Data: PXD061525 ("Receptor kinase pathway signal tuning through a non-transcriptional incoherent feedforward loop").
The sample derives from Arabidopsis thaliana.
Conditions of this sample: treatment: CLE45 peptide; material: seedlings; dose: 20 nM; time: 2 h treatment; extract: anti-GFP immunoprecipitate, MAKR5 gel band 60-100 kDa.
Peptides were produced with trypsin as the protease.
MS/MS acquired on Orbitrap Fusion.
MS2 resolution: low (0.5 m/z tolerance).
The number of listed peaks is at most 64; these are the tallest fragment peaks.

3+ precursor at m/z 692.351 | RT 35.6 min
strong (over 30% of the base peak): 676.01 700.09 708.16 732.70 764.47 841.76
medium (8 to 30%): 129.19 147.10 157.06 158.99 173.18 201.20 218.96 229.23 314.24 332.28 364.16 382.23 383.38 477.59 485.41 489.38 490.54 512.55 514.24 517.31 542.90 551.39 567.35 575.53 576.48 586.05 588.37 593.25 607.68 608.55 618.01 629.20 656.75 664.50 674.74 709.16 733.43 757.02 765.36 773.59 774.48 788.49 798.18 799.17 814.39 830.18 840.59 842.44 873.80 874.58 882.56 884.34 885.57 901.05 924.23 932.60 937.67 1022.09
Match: GNGTSMISLIM[Oxidation]PP[Oxidation]RDQVAR (prob. 0.45); GNGTSMISLIM[Oxidation]P[Oxidation]PRDQVAR (prob. 0.45); GNGTSM[Oxidation]ISLIM[Oxidation]PPRDQVAR (prob. 0.05)
Too few site-determining ions to place the modification firmly.
Precursor neutral mass: 2074.031 Da
Marked peaks (best match):
157.06: y1-H2O
551.39: y9++
588.37: y5
607.68: y10++
664.50: y11++
708.16: y12++
764.47: y13++
830.18: y14++
873.80: y15++
924.23: y16++